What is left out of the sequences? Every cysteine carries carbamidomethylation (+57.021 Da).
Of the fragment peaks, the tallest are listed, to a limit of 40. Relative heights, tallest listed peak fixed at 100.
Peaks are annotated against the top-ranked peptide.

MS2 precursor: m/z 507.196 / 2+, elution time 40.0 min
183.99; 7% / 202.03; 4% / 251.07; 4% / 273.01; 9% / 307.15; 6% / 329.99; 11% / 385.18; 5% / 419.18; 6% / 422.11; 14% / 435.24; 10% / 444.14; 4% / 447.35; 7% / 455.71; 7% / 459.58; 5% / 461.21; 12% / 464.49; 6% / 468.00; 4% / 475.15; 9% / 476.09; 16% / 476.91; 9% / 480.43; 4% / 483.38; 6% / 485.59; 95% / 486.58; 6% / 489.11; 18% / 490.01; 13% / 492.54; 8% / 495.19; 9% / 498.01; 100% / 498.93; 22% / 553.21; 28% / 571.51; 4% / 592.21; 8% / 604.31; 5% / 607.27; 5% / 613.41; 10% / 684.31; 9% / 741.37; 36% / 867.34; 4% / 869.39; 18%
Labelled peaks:
* 307.15 = y2 +CK
* 422.11 = y3 +D
* 553.21 = y4 +M
* 684.31 = y5 +M
* 741.37 = y6 +G
* 869.39 = y8 +GA
* 435.24 = y8^2
* 202.03 = b2 +(+43.01)-TG
* 273.01 = b3 +A
* 329.99 = b4 +G
* 461.21 = b5 +M
* 592.21 = b6 +M
* 867.34 = b8 +DC
* 183.99 = b2-H2O
* 498.01 = prec-H2O^2
Candidate: (+43.01)-TGAGMMDCK, 85%
Theoretical neutral mass: 1012.3776 Da
Organism: Bacillus subtilis
Observed mass: 1012.377 Da

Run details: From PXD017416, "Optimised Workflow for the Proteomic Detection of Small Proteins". The sample was prepared from Bacillus subtilis subsp. subtilis str. 168. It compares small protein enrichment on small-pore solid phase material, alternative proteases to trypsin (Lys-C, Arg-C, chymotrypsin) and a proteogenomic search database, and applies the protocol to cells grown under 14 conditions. Enzyme: trypsin. Note that fragmentation was by CID. Fragments were measured at unit resolution, so match them within 0.5 m/z.